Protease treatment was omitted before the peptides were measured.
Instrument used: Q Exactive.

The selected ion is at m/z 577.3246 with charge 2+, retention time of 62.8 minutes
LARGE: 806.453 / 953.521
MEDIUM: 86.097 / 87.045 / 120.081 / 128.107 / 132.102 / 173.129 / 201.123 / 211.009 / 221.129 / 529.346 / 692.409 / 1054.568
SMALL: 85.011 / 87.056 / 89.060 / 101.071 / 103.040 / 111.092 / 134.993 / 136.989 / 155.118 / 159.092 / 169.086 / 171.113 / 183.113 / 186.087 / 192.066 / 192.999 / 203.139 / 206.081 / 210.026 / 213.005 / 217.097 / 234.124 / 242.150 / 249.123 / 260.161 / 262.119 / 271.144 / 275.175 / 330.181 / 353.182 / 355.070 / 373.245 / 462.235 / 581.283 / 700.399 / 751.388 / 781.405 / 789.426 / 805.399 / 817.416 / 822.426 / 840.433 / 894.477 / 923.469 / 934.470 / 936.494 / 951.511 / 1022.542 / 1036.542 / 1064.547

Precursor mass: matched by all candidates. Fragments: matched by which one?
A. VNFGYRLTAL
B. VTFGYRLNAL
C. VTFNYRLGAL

Option C. b and y ion matches: 6 for A, 8 for B and 15 for C.

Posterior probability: 0.99
Matched peaks:
  86.097 L/I immonium
  87.056 N immonium
  120.081 F immonium
  132.102 y1
  171.113 LG internal
  173.129 a2
  183.113 b2-H2O
  201.123 b2
  203.139 y2
  221.129 TF-CO internal
  234.124 FN-CO internal
  242.150 y3-H2O
  249.123 TF internal
  260.161 y3
  262.119 FN internal
  330.181 b3-H2O
  373.245 y4
  462.235 b4
  529.346 y5
  581.283 FNYR internal
  692.409 y6
  781.405 b6
  789.426 y7-NH3
  806.453 y7
  894.477 b7
  934.470 b8-NH3
  936.494 y8-NH3
  951.511 b8
  953.521 y8
  1022.542 b9
  1054.568 y9